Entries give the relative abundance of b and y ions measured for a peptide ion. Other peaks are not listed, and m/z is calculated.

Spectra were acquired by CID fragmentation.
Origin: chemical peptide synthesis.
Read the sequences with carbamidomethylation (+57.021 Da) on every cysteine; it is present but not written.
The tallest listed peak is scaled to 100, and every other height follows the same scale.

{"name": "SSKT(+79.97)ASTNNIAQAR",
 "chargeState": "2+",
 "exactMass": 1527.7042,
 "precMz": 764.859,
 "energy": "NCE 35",
 "mz": [246.156,303.166,372.152,374.215,429.174,444.238,445.252,484.180,555.217,558.336,642.249,672.379,677.827,721.343,743.297,786.422,857.340,887.469,971.383,974.501,1045.538,1084.467,1155.504,1226.552,1283.563,1354.647],
 "intensity": [9,20,2,21,3,2,45,7,8,22,11,22,49,7,14,29,5,55,9,100,54,14,9,14,8,7],
 "assignment": ["y2","b3","b7^2","y3","b8^2","y8^2","y4","b4","b5","y5","b6","y6","y12^2","y13^2","b7","y7","b8","y8","b9","y9","y10","b10","b11","y11","b12","y12"]}

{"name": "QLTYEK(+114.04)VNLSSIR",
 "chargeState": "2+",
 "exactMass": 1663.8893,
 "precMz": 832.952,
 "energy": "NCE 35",
 "mz": [242.150,288.203,343.198,375.235,394.735,439.224,462.267,488.759,515.804,575.351,580.325,602.322,635.304,661.857,689.394,712.381,745.896,768.923,788.462,877.441,976.510,1030.600,1090.553,1159.643,1203.637,1290.669,1322.706,1377.701,1423.754,1490.785],
 "intensity": [2,5,3,28,2,4,76,10,4,27,7,2,10,25,100,42,2,15,71,7,14,44,5,25,15,6,16,2,14,5],
 "assignment": ["b2","y2","b3","y3","y7^2","b6^2","y4","b7^2","y8^2","y5","y9^2","b9^2","b5","y10^2","y6","y11^2","b12^2","y12^2","y7","b6","b7","y8","b8","y9","b9","b10","y10","b11","y11","b12"]}

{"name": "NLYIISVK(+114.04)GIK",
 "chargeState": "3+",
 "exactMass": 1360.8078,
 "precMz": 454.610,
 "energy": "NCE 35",
 "mz": [147.113,228.134,260.197,280.182,317.218,329.716,373.232,391.198,429.774,486.316,504.282,523.306,551.816,559.356,567.848,608.358,617.366,624.390,658.425,704.398,745.457,858.541],
 "intensity": [3,13,2,31,10,3,14,7,23,12,6,2,3,51,100,3,3,18,3,1,7,6],
 "assignment": ["y1","b2","y2","y4^2","y3","y5^2","y6^2","b3","y7^2","y8^2","b4","b8^2","b9^2","y4","y9^2","b10^2","b5","y10^2","y5","b6","y6","y7"]}